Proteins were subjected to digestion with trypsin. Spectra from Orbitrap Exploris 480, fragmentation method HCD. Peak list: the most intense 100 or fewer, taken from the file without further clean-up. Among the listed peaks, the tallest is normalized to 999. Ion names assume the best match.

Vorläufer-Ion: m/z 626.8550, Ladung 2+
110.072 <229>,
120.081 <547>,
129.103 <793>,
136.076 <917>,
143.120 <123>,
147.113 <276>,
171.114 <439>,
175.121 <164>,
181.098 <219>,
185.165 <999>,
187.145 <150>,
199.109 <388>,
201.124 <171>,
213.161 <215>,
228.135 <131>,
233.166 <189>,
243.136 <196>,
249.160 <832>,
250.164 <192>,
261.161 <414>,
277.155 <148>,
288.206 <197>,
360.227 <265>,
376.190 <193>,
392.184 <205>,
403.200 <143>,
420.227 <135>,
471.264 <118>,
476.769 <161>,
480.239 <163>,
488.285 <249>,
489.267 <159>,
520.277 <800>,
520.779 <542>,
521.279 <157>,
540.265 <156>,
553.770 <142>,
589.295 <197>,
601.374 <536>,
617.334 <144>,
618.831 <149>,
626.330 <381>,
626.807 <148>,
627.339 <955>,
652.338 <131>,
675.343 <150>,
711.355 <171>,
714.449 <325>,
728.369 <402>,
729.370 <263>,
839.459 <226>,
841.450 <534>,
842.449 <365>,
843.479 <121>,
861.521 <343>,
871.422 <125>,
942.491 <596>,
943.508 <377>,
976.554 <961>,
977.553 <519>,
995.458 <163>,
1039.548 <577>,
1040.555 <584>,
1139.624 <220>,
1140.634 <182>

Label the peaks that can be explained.
147.11 y1 +K, 261.16 y3 +GG, 360.23 y4 +V, 488.29 y5 +Q, 601.37 y6 +L, 714.45 y7 +L, 861.52 y8 +F, 976.55 y9 +D, 1139.62 y10 +Y, 277.16 b2 +IY, 392.18 b3 +D, 652.34 b5 +FL, 129.10 y1-H2O, 471.26 y5-NH3, 249.16 a2, 376.19 int DFL, 120.08 F immonium, 136.08 Y immonium, 250.16 a2 M+1, 977.55 y9 M+1, 1140.63 y10 M+1

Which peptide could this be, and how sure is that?
IYDFLLQVGGK, probability 99%

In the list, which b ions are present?
b2, b3 and b5.